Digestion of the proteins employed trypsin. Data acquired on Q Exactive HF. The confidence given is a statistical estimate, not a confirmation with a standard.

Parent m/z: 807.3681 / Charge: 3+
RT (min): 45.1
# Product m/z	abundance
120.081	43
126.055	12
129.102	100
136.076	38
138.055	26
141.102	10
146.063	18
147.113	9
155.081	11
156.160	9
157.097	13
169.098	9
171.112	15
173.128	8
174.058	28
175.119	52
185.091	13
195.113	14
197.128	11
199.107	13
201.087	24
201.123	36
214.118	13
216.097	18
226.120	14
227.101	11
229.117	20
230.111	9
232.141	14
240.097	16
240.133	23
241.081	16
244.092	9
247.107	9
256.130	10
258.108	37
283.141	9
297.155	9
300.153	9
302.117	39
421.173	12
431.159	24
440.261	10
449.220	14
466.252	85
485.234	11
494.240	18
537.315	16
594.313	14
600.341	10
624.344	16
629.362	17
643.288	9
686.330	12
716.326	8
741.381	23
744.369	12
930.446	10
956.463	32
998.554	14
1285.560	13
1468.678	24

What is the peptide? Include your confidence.
[+42.0106]-MQEYTEKPASGAESQFQPGHR [0.99]

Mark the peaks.
ion	m/z
immonium F	120.081
immonium Y	136.076
a1+	146.063
b1+	174.058
y1+	175.119
int(ASG)	216.097
int(GAE-H2O)	240.097
int(PAS)	256.130
int(GAE)	258.108
int(QPG)	283.141
b2+	302.117
int(QEY)	421.173
b3+	431.159
y4-NH3+	449.220
y4+	466.252
y5+	594.313
y13++	686.330
y6+	741.381
y8+	956.463
y14+	1468.678

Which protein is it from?
Uncharacterized oxidoreductase C4H3.08 (ALT_5094, A0AAN4PKH5, Aspergillus lentulus), residues 1 to 21; number of other genes with the same peptide: 2.

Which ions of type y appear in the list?
y1, y4, y5, y6, y8, y13 and y14.

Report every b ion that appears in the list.
b1, b2 and b3.